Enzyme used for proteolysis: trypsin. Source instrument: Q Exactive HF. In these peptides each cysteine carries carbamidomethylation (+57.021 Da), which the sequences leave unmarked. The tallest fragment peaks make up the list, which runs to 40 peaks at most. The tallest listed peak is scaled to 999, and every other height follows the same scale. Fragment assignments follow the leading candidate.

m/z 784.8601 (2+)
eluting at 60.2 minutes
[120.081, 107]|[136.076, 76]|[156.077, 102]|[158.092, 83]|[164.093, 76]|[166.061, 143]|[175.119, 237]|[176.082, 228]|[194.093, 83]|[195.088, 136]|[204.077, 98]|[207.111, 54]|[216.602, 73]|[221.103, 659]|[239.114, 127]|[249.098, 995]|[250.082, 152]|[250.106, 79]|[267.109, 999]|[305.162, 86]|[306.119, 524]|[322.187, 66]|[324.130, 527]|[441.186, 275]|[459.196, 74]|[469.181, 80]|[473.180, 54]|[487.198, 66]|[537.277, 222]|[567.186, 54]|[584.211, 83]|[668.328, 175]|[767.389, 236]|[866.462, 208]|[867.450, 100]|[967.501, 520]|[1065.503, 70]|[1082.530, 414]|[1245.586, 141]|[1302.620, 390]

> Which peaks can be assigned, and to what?
y1 +R 175.119 | y2 +F 322.187 | y5 +GAS 537.277 | y6 +M 668.328 | y7 +V 767.389 | y8 +V 866.462 | y9 +T 967.501 | y10 +N(+0.98) 1082.530 | y11 +Y 1245.586 | y12 +G 1302.620 | b2 +EH 267.109 | b3 +G 324.130 | b4 +Y 487.198 | y1-NH3 158.092 | y2-NH3 305.162 | y10-NH3 1065.503 | b2-H2O 249.098 | b3-H2O 306.119 | b4-H2O 469.181 | b5-H2O 584.211 | a2 239.114 | a4 459.196 | HG internal 195.088 | HGYN(+0.98) internal 473.180 | Imm-F 120.081 | Imm-Y 136.076

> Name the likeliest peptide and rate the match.
EHGYN(+0.98)TVVMGASFR
How sure: firm
Alternatives: n/a